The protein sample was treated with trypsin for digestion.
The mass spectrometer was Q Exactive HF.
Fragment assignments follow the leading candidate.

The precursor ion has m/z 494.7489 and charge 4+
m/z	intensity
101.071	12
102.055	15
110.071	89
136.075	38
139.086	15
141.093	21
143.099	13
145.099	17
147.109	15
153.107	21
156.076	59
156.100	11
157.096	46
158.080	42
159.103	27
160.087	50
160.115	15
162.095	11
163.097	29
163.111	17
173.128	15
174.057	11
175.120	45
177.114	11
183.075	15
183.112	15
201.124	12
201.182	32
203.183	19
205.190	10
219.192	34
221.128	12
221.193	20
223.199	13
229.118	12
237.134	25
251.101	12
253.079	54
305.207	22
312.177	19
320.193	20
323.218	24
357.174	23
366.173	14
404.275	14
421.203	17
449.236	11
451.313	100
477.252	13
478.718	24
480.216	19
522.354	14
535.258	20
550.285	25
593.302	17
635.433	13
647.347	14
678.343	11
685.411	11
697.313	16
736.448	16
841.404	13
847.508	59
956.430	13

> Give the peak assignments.
175.120 (y1+), 312.177 (y2+), 449.236 (y3+), 550.285 (y4+), 678.343 (y5+), 841.404 (y6+), 421.203 (y6++), 956.430 (y7+), 478.718 (y7++), 535.258 (y8++), 357.174 (y8+++), 237.134 (b2+), 366.173 (b3+), 480.216 (b4+), 593.302 (b5+), 101.071 (imm Q), 102.055 (imm E), 110.071 (imm H), 136.075 (imm Y)

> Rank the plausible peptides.
VHENLNSIIDYQTHHR (0.99)

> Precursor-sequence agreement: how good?
The expected m/z is 494.7488, making the error +0.2 ppm.

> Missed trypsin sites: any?
Zero.

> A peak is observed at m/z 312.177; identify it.
You are looking at y2+ at m/z 312.177, which corresponds to the last 2 residues (HR), charge 1+.

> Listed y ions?
y1, y2, y3, y4, y5, y6, y7 and y8.